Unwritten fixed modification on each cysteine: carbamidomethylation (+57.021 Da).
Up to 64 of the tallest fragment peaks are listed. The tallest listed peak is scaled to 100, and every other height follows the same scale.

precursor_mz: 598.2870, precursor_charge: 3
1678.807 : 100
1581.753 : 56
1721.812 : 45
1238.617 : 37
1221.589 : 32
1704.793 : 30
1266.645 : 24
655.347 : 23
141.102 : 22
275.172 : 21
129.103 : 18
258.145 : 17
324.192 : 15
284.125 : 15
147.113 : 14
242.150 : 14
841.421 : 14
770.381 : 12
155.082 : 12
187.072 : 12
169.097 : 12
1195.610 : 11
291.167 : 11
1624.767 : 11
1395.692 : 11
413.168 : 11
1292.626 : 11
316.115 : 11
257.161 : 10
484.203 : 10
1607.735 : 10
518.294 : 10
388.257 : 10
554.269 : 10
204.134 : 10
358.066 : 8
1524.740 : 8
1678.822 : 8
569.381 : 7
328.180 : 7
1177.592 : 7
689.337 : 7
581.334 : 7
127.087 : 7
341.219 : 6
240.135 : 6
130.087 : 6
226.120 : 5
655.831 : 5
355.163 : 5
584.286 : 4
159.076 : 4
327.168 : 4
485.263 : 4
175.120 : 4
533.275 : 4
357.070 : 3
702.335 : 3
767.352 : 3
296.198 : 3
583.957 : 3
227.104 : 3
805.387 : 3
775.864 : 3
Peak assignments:
147.113 → y1
204.134 → y2
291.167 → y3
518.294 → y6
655.347 → y7
328.180 → y7²⁺
770.381 → y8
841.421 → y9
1238.617 → y12
1624.767 → y16
1721.812 → y17
169.097 → b2
226.120 → b3
355.163 → b4
484.203 → b5
129.103 → y1-H2O
130.087 → y1-NH3
1221.589 → y12-NH3
1292.626 → y13-NH3
775.864 → y15-NH3²⁺
1607.735 → y16-NH3
1704.793 → y17-NH3
141.102 → a2
327.168 → a4
127.087 → int. PG-CO
155.082 → int. PG
159.076 → int. GE-CO
187.072 → int. GE
227.104 → int. PE
240.135 → int. GIS-H2O
258.145 → int. GIS
284.125 → int. PGE
316.115 → int. GEE
413.168 → int. PGEE
Match: APGEEAPEK[Carbamyl]ADHGGISGK [75%]
Precursor neutral mass: 1791.839 Da

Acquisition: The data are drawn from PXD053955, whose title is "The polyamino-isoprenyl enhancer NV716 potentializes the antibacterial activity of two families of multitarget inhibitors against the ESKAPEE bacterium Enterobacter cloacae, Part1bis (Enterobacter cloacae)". Biological source: Enterobacter cloacae. The sample: strain: ATCC 23355; material: cell lysate; extract: streptavidin enrichment of click-labelled proteins. The proteins were cleaved with trypsin. MS used: Q Exactive Plus. The peak lists were processed by MaxQuant, which moves fragments of known charge to their 1+ m/z.